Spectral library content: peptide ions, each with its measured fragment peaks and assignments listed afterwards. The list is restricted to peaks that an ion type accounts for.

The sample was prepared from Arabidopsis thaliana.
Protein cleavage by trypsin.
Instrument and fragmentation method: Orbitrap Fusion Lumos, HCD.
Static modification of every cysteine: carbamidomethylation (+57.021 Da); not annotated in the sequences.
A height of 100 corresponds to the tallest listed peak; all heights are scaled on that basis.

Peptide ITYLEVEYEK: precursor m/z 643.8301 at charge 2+
129.102 20 y1-18
130.086 8 y1-17
136.076 100 Y immonium
147.113 19 y1
187.144 84 a2
197.129 23 b2-18
201.124 11 int EV-28
215.139 54 b2
229.119 11 int EV
237.124 30 int TY-28
243.134 13 int LE
247.109 5 int TY-18
249.160 37 int YL-28
258.145 9 y2-18
265.119 22 int TY
275.103 4 int EY-18
276.156 15 y2
277.156 19 int YL
293.114 11 int EY
340.151 4 int EVE-18
342.203 6 int LEV
358.162 12 int EVE
360.193 36 b3-18
378.203 12 b3
392.183 4 int VEY
406.198 17 int YLE
439.220 48 y3
471.245 7 int LEVE
505.267 6 int YLEV
507.246 9 int TYLE
521.225 7 int EVEY
550.252 10 y4-18
568.263 35 y4
667.332 44 y5
778.363 15 y6-18
796.374 82 y6
909.458 78 y7
1072.520 97 y8
1155.560 4 y9-18
1173.568 46 y9
Estimated confidence: 0.99